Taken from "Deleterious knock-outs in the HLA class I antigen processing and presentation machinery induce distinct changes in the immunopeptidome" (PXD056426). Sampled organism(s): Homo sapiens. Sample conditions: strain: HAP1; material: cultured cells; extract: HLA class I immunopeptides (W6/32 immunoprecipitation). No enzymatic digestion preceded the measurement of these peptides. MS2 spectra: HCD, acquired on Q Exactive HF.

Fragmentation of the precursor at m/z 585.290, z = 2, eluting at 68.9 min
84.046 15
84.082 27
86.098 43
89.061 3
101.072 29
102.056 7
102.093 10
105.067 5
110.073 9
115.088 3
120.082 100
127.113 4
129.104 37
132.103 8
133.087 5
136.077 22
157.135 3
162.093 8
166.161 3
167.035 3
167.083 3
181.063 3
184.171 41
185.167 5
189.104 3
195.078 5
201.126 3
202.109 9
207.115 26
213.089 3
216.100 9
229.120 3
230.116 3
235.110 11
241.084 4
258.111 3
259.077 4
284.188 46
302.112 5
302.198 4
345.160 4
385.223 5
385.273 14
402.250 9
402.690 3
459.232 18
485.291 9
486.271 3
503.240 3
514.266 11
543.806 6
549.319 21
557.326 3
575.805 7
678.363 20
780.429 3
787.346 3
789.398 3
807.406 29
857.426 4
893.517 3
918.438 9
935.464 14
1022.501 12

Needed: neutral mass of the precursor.
1168.565 Da. Working: subtract the proton mass 1.00728 from the m/z, then multiply by 2.

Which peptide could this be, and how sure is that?
FSQEEFRNL
Confidence: secure

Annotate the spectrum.
* 84.05 = imm E-H2O
* 86.10 = imm L/I
* 101.07 = imm Q
* 102.06 = imm E
* 120.08 = imm F
* 132.10 = y1
* 207.12 = a2
* 216.10 = internal SQ
* 229.12 = y2-NH3
* 230.12 = internal QE-CO
* 235.11 = b2
* 258.11 = internal QE
* 345.16 = b3-H2O
* 385.22 = y3-NH3
* 402.25 = y3
* 459.23 = y7-H2O^2
* 503.24 = y8-NH3^2
* 549.32 = y4
* 678.36 = y5
* 789.40 = y6-H2O
* 807.41 = y6
* 918.44 = y7-NH3
* 935.46 = y7
* 1022.50 = y8

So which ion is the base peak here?
The peak at m/z 120.082 is the ion imm F, which here means the immonium ion of phenylalanine.

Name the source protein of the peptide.
Nuclear pore complex protein Nup160 (NUP160, Q12769), residues 515 to 523.